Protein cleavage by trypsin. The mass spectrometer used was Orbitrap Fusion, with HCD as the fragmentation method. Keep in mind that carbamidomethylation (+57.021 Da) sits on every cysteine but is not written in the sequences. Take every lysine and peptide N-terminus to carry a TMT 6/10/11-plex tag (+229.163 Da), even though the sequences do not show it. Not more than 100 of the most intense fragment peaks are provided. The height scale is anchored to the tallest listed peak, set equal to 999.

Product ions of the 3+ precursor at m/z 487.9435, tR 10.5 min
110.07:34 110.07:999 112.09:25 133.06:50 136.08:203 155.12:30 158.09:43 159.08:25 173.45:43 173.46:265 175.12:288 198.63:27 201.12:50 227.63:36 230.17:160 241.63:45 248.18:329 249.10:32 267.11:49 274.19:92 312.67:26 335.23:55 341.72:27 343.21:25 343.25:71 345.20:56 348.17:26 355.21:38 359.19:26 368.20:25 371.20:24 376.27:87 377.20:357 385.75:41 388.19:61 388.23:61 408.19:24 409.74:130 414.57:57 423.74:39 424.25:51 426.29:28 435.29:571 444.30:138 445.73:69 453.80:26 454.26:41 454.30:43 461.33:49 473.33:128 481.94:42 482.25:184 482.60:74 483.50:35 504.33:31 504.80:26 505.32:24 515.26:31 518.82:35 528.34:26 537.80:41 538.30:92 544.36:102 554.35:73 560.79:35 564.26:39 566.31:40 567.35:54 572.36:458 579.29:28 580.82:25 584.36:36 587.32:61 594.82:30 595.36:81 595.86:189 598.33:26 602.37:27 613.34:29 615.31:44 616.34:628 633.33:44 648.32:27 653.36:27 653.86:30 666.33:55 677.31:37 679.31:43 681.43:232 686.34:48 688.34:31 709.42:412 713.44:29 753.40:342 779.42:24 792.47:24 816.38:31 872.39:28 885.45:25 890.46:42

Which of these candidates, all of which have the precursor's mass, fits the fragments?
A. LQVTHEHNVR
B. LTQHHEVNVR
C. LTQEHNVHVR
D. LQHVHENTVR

B (LTQHHEVNVR).

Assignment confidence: 99%
Peak annotations: 110.07 -> Imm-H | 616.34 -> y5+ | 572.36 -> b3+ | 709.42 -> b4+ | 377.20 -> y6++ | 753.40 -> y6+ | 175.12 -> y1+ | 681.43 -> a4+ | 230.17 -> whole tag | 444.30 -> b2+ | 544.36 -> a3+ | 274.19 -> y2+ | 554.35 -> b3-H2O+ | 343.25 -> b1+ | 445.73 -> y7++ | 388.23 -> y3+ | 267.11 -> int. HE | 158.09 -> y1-NH3+ | 481.94 -> precursor-H2O+++ | 890.46 -> y7+ | 423.74 -> b5++ | 355.21 -> b4++ | 249.10 -> int. HE-H2O | 594.82 -> b8++ | 426.29 -> b2-H2O+ | 598.33 -> y5-H2O+ | 368.20 -> y6-H2O++ | 112.09 -> Imm-R-NH3 | 371.20 -> y3-NH3+